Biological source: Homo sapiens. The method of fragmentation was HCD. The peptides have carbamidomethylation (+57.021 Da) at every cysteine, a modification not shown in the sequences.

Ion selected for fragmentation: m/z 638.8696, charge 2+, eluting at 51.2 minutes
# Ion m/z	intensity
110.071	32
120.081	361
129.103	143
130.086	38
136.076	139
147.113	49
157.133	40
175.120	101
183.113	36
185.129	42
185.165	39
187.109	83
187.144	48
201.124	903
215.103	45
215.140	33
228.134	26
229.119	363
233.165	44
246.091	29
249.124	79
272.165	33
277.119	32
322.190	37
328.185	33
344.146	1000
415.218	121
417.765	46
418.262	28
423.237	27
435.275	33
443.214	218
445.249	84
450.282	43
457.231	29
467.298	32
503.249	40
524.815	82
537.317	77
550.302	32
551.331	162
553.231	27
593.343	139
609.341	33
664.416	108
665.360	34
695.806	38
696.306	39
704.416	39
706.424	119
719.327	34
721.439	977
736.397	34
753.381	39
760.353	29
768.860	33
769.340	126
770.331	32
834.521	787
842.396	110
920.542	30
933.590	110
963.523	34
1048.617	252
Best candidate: DLDVLGLTFRK [confident]
Mods: none
Elemental formula: C58H97N15O17
Cleavages seen: 8 of 10
Observed mass: 1275.725 Da
Marked peaks: 147.11 y1; 450.28 y3; 551.33 y4; 664.42 y5; 721.44 y6; 834.52 y7; 417.77 y7^2; 933.59 y8; 467.30 y8^2; 1048.62 y9; 524.82 y9^2; 229.12 b2; 344.15 b3; 443.21 b4; 129.10 y1-18; 130.09 y1-17; 704.42 y6-17; 201.12 a2; 415.22 a4; 187.11 internal DV-28; 187.14 internal LT-28; 215.10 internal DV; 215.14 internal LT; 249.12 internal TF; 328.19 internal LDV; 120.08 Imm-F